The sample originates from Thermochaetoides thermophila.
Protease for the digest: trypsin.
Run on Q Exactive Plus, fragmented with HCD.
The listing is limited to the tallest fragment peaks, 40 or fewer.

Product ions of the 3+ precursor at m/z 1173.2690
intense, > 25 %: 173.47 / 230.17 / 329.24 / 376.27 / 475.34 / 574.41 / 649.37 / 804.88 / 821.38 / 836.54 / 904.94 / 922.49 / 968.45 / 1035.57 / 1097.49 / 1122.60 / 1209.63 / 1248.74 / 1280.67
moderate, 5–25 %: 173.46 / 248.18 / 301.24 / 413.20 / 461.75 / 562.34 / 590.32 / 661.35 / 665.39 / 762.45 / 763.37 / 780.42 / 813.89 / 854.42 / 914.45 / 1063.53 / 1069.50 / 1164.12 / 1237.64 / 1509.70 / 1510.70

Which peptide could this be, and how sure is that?
(tmt)-GQHIDAALSDC(cam)QTVTLANIASSC(cam)LISGEK(tmt)
Assignment confidence: firm, 99%

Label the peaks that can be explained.
376.27 = y1+; 230.17 = tag ion; 1280.67 = y10+; 804.88 = b13-H2O++; 1035.57 = b8+; 904.94 = b15-H2O++; 649.37 = y4+; 1122.60 = b9+; 1209.63 = y9+; 922.49 = b7+; 813.89 = b13++; 461.75 = b7++; 763.37 = b12++; 1237.64 = b10+; 762.45 = y5+; 854.42 = b14-H2O++; 780.42 = b5+; 665.39 = b4+; 562.34 = y3+